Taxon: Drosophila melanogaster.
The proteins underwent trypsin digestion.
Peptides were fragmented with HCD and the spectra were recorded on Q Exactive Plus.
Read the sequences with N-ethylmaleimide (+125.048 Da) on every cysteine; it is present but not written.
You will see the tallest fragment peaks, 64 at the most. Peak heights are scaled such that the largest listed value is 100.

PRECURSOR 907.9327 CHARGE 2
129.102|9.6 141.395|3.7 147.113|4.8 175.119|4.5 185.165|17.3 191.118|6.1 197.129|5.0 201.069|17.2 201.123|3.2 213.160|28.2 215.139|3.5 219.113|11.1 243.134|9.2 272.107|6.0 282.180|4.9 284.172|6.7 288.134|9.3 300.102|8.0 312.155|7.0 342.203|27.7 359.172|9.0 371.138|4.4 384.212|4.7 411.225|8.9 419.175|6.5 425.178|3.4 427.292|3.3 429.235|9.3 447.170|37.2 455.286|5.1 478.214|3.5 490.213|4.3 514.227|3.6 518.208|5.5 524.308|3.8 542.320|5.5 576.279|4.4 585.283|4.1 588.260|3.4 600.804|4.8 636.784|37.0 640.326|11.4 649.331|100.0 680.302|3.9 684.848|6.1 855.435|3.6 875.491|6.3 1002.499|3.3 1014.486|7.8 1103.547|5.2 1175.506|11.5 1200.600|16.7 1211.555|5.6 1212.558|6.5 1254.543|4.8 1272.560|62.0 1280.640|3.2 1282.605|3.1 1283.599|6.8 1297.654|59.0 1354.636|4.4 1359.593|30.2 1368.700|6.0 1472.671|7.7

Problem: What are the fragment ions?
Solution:
y1 +K	147.11
y2 +H	284.17
y7	855.44
y8 +F	1002.50
y9 +T	1103.55
y10 +P	1200.60
y10++	600.80
y11 +P	1297.65
y11++	649.33
y12 +A	1368.70
y12++	684.85
b2 +FA	219.11
b3 +C	447.17
b4 +A	518.21
y1-H2O	129.10
y11-NH3	1280.64
y11-H2O++	640.33
a2	191.12
a3	419.18
a4	490.21
int. AC-CO	272.11
int. AC	300.10
int. ACA	371.14

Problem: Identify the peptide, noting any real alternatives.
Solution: FACAPPTFQQSVEHK 0.99

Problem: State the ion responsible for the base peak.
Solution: It is y11++ at m/z 649.331: the last 11 residues (PPTFQQSVEHK), charge 2+.